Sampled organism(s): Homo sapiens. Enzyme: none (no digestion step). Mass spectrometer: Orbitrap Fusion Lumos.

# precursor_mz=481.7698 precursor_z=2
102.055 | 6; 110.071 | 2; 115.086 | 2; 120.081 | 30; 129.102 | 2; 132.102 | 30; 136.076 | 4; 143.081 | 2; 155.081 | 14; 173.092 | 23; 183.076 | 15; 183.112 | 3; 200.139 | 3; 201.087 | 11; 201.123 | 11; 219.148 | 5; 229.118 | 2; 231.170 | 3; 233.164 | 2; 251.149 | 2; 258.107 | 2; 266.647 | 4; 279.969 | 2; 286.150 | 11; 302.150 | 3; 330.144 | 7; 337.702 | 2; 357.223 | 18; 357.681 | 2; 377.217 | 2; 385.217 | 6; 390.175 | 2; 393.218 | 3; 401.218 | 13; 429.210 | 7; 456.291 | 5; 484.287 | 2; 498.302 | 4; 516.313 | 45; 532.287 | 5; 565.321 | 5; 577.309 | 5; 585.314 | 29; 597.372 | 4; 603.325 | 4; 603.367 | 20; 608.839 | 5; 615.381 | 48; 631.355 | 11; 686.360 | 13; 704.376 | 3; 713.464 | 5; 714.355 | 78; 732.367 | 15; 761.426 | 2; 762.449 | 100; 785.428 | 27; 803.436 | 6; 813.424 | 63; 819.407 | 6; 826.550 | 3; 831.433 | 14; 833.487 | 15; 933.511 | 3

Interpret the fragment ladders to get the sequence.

In neutral form, the 2+ precursor at m/z 481.7698 has a mass of 961.525 Da.

Series: y; read from: C-terminus; start: water plus a proton (19.018):
y1 132.102: +113.084 = L/I
y2 231.170: +99.068 = V
y4 516.313: +285.143 = tentatively E + R, or V + W, order unknown
y5 615.381: +99.068 = V
y6 762.449: +147.068 = F
y7 833.487: +71.038 = A
MH+ - last y ion: 129.05 = E

From a start of one proton (1.007), the b ions read from the N-terminal end:
b2 201.087: +200.080 = tentatively A + E, or C + P, order unknown
b? 603.325: +402.238 = a stretch that the mass alone does not identify
b? 732.367: +129.042 = E
b? 831.433: +99.066 = V
Delta mass, final b ion to full peptide (MH+ minus water): 113.09 = L/I

b 603.325 plus y 516.313 differs from the neutral mass plus two protons by 156.10 = R

EAFVREVL matches; calculated mass 961.523 Da. The steps do not tell L from I, so the letters chosen there are not shown by the ladders.

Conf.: 0.99
Identified fragments:
y(1)+: 132.102
y(2)+: 231.170
y(4)+: 516.313
y(5)+: 615.381
y(6)+: 762.449
y(7)+: 833.487
b(2)+: 201.087
b(5)+: 603.325
b(6)+: 732.367
b(7)+: 831.433
y(4)-H2O+: 498.302
y(5)-H2O+: 597.372
b(2)-H2O+: 183.076
b(3)-H2O+: 330.144
b(4)-H2O+: 429.210
b(5)-H2O+: 585.314
b(6)-H2O+: 714.355
b(6)-H2O++: 357.681
b(7)-H2O+: 813.424
a(1)+: 102.055
a(2)+: 173.092
a(7)+: 803.436
internal EV-CO: 201.123
internal EV: 229.118
internal RE: 286.150
internal VRE: 385.217
internal VREV: 484.287
internal FVRE: 532.287
immonium F: 120.081